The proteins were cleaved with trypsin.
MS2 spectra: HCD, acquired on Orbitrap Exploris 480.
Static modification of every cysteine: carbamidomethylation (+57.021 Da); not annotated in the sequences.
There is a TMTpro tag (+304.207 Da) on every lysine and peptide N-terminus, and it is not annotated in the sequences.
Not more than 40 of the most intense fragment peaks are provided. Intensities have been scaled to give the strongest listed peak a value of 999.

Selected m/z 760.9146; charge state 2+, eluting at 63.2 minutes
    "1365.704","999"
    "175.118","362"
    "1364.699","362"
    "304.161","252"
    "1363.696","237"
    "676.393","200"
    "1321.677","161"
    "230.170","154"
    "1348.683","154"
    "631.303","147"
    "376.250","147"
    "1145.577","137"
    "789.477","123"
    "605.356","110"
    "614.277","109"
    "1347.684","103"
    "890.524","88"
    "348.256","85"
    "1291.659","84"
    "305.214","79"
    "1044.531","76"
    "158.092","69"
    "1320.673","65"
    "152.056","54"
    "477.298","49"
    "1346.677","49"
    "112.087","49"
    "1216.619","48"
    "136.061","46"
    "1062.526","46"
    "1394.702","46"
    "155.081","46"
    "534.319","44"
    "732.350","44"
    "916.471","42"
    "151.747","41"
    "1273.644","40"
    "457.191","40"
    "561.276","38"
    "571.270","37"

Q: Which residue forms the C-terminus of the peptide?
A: Arginine, symbol R.

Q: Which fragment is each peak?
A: {"175.118": "y1+", "304.161": "y2+", "631.303": "y5+", "732.350": "y6+", "916.471": "y8+", "1044.531": "y10+", "1145.577": "y11+", "376.250": "b1+", "477.298": "b2+", "534.319": "b3+", "605.356": "b4+", "676.393": "b5+", "789.477": "b6+", "890.524": "b7+", "158.092": "y1-NH3+", "614.277": "y5-NH3+", "348.256": "a1+", "457.191": "internal PTEE", "112.087": "imm. R-NH3", "305.214": "intact tag"}

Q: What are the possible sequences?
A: ATGAALTPTEER (0.99)

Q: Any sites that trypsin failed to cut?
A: No missed sites.

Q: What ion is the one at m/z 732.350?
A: m/z 732.350 is due to y6+, that is, the last 6 residues (TPTEER), charge 1+.

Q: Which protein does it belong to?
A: Unconventional myosin-IXb (MYO9B, Q13459), residues 1340 to 1351.

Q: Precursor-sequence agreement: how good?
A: Against the calculated m/z of 760.9156, the error is -1.3 ppm.